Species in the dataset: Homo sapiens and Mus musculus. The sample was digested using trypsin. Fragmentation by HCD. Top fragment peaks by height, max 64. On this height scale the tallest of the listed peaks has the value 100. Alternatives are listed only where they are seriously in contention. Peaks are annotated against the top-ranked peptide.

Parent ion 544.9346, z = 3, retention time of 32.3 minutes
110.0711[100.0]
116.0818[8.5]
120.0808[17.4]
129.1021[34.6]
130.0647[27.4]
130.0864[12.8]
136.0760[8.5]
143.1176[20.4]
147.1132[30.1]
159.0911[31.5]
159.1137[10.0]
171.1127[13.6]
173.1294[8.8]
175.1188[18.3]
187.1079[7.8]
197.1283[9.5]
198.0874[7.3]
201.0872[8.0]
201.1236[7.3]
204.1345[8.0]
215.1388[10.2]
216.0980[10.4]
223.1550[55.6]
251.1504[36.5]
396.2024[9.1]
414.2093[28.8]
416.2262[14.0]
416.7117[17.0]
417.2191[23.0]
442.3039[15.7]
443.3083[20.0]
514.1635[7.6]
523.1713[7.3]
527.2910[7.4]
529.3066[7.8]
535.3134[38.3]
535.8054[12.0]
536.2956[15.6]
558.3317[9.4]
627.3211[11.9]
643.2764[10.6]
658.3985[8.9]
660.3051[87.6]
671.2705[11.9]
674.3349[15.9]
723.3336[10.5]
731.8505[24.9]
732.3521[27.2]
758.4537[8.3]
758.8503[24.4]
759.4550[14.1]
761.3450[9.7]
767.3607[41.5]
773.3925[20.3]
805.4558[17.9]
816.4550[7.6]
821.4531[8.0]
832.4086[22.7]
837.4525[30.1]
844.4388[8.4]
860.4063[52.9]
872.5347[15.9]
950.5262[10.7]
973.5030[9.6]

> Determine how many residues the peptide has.
It contains 13 residues.

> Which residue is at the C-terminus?
The residue is arginine (R).

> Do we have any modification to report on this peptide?
No, there is none to report.

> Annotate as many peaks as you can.
mz,ion
175.1188,y1
417.2191,y3
660.3051,y5
773.3925,y6
731.8505,y11²⁺
767.3607,y12²⁺
171.1127,b2
674.3349,b6
860.4063,b7
973.5030,b8
643.2764,y5-NH3
723.3336,y11-NH3²⁺
758.8503,y12-NH3²⁺
143.1176,a2
832.4086,a7
159.0911,W immonium
732.3521,y11²⁺ iso1

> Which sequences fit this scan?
{"VAMRESWLNENQR": 0.99}

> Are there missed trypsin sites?
1, on the C-terminal side of R4.

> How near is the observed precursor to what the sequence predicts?
Against the calculated m/z of 544.9352, the error is -1.1 ppm.

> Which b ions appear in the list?
b2, b6, b7 and b8.

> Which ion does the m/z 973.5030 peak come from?
The peak at m/z 973.5030 belongs to b8, i.e. the first 8 residues (VAMRESWL), charge 1+.